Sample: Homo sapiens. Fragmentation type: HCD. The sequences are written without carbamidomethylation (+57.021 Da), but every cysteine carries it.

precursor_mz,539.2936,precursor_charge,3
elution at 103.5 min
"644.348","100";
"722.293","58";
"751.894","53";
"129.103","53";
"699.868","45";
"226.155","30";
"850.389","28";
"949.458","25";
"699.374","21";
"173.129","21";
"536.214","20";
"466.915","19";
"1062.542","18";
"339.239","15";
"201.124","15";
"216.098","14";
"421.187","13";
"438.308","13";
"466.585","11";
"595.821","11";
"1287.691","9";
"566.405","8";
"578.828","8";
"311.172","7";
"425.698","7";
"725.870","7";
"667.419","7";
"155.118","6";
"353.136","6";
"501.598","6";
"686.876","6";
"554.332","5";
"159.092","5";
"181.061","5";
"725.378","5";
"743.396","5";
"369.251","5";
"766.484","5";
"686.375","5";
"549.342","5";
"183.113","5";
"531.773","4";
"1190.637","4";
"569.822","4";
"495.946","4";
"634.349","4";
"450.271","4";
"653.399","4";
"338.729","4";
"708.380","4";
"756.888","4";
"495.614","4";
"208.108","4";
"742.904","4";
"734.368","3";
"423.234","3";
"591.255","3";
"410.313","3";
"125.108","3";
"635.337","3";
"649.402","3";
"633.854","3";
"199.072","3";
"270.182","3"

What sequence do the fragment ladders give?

The precursor ion at m/z 539.2936 carries charge 3+, so its neutral mass is 1614.859 Da.

The y ladder begins at 19.018 (water plus a proton) and is read from the C-terminus:
y(n) 421.187: +402.169 = residues left unassigned
y(n) 536.214: +115.027 = D
y(n) 722.293: +186.079 = W
y(n) 850.389: +128.096 = K
y(n) 949.458: +99.069 = V
y(n) 1062.542: +113.084 = L/I
y(n) 1190.637: +128.095 = K
y(n) 1287.691: +97.054 = P
From the final y ion to the full peptide (MH+): 328.18 = residues left unassigned

b ladder, read from the N-terminal end, beginning with a proton (1.007):
b2 201.124: +200.117 = possibly L/I + S, or T + V
b(n) 554.332: +353.208 = residues left unassigned
b(n) 667.419: +113.087 = L/I
b(n) 766.484: +99.065 = V

Joining the ladders at b 201.124 and y 1287.691: 128.06 = Q

Sequence with mass gaps: [200.117 Da]QPKLVKWD[402.169 Da]. I and L are not distinguished.

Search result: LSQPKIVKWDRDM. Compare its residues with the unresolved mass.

200.117 Da is LS, whose residues add up to 200.116.
402.169 Da is RDM, whose residues add up to 402.169.
Total: 1614.855 Da calculated, 1614.859 Da from the precursor.

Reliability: 0.99
Explained peaks: 159.092 is imm. W, 173.129 is a2, 183.113 is b2-H2O, 201.124 is b2, 216.098 is int. SQ, 226.155 is int. PK, 311.172 is b3-H2O, 339.239 is int. PKI, 353.136 is y5-NH3++, 421.187 is y3, 425.698 is y6++, 438.308 is int. PKIV, 501.598 is y12+++, 531.773 is y8++, 536.214 is y4, 554.332 is b5, 566.405 is int. PKIVK, 595.821 is y9++, 635.337 is y10-H2O++, 644.348 is y10++, 649.402 is b6-H2O, 667.419 is b6, 699.374 is y11-H2O++, 699.868 is y11-NH3++, 708.380 is y11++, 722.293 is y5, 751.894 is y12++, 766.484 is b7, 850.389 is y6, 949.458 is y7, 1062.542 is y8, 1190.637 is y9, 1287.691 is y10